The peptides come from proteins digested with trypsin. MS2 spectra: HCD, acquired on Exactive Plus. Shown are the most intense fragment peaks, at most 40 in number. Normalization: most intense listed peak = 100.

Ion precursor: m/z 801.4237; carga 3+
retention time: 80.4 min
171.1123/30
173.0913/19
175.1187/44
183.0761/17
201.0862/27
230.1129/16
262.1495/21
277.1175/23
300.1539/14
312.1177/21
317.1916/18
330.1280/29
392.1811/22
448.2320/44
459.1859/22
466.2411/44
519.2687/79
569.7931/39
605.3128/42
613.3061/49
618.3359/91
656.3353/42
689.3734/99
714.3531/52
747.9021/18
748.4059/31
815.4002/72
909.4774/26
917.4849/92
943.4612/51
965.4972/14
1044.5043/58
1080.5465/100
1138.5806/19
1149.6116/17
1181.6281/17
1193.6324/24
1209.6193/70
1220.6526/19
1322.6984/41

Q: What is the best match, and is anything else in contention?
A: {"VAEEARPGVTAGALYDLAVAMAAR": "confident"}

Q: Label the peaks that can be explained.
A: y1 = 175.1187, y3 = 317.1916, y4 = 448.2320, y5 = 519.2687, y6 = 618.3359, y7 = 689.3734, y9 = 917.4849, y10 = 1080.5465, y11 = 1193.6324, b2 = 171.1123, b3 = 300.1539, b6 = 656.3353, b9 = 909.4774, b12 = 1138.5806, b12²⁺ = 569.7931, b13 = 1209.6193, b13²⁺ = 605.3128, b14 = 1322.6984, a13 = 1181.6281, internal TA = 173.0913, internal TAG = 230.1129, internal LYD = 392.1811
Probable second peptide in the scan: EAEFFSFGTNDLTQTTFGFSR/3 at m/z 801.37, with b2 = 201.0862, y2 = 262.1495, b3 = 330.1280, y4 = 466.2411, y5 = 613.3061, y6 = 714.3531, y7 = 815.4002, y8 = 943.4612, y9 = 1044.5043